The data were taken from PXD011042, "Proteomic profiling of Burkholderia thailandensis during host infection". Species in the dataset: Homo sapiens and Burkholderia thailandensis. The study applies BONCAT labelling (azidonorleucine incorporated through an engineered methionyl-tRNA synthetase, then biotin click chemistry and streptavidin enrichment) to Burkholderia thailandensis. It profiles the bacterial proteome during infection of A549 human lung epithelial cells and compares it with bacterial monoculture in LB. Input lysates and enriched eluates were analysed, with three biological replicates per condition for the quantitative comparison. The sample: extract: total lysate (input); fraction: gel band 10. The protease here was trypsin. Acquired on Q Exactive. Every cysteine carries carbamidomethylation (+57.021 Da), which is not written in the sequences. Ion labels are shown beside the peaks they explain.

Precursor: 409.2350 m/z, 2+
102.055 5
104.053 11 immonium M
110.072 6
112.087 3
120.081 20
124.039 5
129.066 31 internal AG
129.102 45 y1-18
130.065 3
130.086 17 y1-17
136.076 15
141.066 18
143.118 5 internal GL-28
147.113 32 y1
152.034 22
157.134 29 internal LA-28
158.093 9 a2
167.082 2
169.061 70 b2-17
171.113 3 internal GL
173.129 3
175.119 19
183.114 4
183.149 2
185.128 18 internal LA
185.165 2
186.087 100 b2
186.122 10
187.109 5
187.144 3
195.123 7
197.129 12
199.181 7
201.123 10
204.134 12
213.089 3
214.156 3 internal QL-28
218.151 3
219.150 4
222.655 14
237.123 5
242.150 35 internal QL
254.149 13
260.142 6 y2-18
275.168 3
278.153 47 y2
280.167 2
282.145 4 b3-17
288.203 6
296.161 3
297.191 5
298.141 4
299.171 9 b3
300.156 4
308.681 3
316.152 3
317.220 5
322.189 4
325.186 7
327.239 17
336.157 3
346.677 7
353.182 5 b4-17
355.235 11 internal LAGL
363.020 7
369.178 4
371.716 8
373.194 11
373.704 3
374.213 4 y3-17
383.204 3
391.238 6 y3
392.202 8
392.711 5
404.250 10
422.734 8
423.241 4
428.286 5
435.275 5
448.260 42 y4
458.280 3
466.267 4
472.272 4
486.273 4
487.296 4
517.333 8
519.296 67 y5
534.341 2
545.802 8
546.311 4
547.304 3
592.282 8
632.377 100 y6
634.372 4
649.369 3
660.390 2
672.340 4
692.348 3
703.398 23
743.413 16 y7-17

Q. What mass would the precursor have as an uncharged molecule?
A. Subtract 1.00728 from the m/z and multiply the result by 2: 816.455 Da.

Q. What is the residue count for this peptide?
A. 8 residues.

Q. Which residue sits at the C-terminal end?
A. K, lysine.

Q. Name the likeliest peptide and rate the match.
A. GQLAGLMK [99%]

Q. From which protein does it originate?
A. Nucleoid-associated protein BTH_I2220 (BTH_I2220, Q2SWF8, Burkholderia thailandensis), residues 4 to 11.

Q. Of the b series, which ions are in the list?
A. b2 and b3.

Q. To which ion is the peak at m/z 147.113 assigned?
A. That peak, m/z 147.113, is y1: the last residue (K), charge 1+.